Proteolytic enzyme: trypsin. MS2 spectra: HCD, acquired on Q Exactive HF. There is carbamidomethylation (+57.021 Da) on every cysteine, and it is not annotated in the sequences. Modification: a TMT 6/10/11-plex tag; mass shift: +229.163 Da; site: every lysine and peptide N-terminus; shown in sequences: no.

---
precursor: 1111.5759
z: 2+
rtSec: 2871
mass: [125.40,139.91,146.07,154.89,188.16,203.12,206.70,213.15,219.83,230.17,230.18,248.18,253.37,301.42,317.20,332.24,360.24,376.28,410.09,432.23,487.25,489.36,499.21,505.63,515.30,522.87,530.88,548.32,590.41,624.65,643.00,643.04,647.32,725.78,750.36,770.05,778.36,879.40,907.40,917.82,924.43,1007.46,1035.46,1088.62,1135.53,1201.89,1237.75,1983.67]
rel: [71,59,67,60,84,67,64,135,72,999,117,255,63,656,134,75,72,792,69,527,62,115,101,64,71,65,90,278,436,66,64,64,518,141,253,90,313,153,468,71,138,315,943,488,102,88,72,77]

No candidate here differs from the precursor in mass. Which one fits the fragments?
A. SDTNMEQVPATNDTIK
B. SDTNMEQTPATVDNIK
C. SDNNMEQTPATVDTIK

The answer is SDTNMEQVPATNDTIK, option A. The matched b and y ions number 10 for A, 8 for B and 5 for C.

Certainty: 99%
Matched peaks: 376.28 -> y(1) | 489.36 -> y(2) | 590.41 -> y(3) | 1088.62 -> y(8) | 317.20 -> b(1) | 432.23 -> b(2) | 647.32 -> b(4) | 778.36 -> b(5) | 907.40 -> b(6) | 1035.46 -> b(7) | 750.36 -> a(5) | 879.40 -> a(6) | 1007.46 -> a(7) | 499.21 -> int PATND | 230.17 -> tag ion